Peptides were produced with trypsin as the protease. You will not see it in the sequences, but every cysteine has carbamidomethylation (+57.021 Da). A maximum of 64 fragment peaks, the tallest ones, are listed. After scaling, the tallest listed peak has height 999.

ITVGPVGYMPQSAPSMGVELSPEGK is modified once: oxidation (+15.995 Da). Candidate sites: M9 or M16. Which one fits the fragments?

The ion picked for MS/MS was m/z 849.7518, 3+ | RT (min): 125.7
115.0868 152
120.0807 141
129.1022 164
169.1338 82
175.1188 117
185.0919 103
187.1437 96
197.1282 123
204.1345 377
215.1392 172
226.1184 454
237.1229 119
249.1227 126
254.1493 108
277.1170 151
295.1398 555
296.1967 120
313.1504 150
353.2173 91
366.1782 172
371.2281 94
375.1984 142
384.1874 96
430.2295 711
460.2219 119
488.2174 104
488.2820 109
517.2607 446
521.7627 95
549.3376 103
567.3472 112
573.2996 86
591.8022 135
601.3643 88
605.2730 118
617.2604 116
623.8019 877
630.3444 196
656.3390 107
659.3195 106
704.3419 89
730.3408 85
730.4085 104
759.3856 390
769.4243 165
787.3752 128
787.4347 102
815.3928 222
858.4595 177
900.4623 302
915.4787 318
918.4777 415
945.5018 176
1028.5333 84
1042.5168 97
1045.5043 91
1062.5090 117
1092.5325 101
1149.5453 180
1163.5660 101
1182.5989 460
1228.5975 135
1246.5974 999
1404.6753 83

The modified residue is M16: ITVGPVGYMPQSAPSM[Oxidation]GVELSPEGK. There is a fit between y12++ at 623.8019, y16++ at 815.3928 and b9+ at 918.4777 and M16, and none between y12++ at 623.8019, y16++ at 815.3928 and b9+ at 918.4777 and M9.

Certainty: high
Explained peaks: 1246.5974: y12+ | 623.8019: y12++ | 430.2295: y4+ | 295.1398: int. PQS-H2O | 1182.5989: y12-CH4SO+ | 226.1184: int. PQ | 517.2607: y5+ | 918.4777: b9+ | 759.3856: y7+ | 204.1345: y2+ | 915.4787: y9+ | 900.4623: b9-H2O+ | 815.3928: y16++ | 630.3444: y6+ | 1149.5453: y11+ | 858.4595: y8+ | 215.1392: b2+ | 769.4243: b8-H2O+ | 129.1022: y1-H2O+ | 313.1504: int. PQS | 591.8022: y12-CH4SO++ | 1228.5975: y12-H2O+ | 197.1282: b2-H2O+ | 296.1967: b3-H2O+ | 1062.5090: y10+ | 617.2604: int. PSM[Oxidation]GVE | 567.3472: b6+ | 254.1493: int. VGP | 659.3195: y13++ | 488.2174: int. PSM[Oxidation]GV | 549.3376: b6-H2O+ | 185.0919: int. PS | 787.4347: b8+ | 384.1874: int. PQSA | 187.1437: a2+ | 371.2281: b4+ | 353.2173: b4-H2O+ | 1404.6753: y14+